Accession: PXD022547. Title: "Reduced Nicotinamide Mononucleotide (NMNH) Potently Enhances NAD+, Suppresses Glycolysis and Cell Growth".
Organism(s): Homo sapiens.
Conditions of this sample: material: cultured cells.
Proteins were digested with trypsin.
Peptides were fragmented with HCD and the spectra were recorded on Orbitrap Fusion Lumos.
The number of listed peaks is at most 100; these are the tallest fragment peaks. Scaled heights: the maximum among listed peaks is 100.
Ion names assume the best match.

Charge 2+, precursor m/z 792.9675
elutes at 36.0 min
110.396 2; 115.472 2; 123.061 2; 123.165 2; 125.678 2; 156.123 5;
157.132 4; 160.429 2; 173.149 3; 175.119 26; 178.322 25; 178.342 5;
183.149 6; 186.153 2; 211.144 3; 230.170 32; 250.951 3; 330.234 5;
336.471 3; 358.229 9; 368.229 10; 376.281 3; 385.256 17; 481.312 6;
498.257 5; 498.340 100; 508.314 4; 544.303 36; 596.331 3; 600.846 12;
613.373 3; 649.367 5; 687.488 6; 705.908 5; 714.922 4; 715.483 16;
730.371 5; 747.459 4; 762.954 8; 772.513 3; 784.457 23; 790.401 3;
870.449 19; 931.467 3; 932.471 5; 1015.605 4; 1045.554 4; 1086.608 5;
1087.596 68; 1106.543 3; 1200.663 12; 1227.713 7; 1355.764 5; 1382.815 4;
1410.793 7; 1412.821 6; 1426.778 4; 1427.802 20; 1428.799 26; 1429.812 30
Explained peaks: 175.119: y1 | 385.256: y3 | 498.340: y4 | 613.373: y5 | 870.449: y7 | 1227.713: y8 | 358.229: b1 | 715.483: b2 | 1087.596: b5 | 544.303: b5++ | 1200.663: b6 | 600.846: b6++ | 649.367: b7++ | 1410.793: b8 | 705.908: b8++ | 368.229: y3-NH3 | 481.312: y4-NH3 | 596.331: y5-NH3 | 330.234: a1 | 687.488: a2 | 1382.815: a8 | 784.457: parent-NH3++ | 183.149: internal-LP-CO | 211.144: internal-LP | 730.371: internal-K(+229.16)PC(+57.02)D | 230.170: tag ion
Candidate: (+229.16)-QK(+229.16)PC(+57.02)DLPLR
Certainty: very high, 99%
PTMs: a TMT 6/10/11-plex tag on the N-terminus, a TMT 6/10/11-plex tag on K2 and carbamidomethylation on C4
Chemical formula: C64[13C]8H123N17[15N]2O18S
Theoretical neutral mass: 1583.9223 Da
Error: -1.2 ppm
Backbone bonds with an ion: 7 of 8
Neutral mass: 1583.920 Da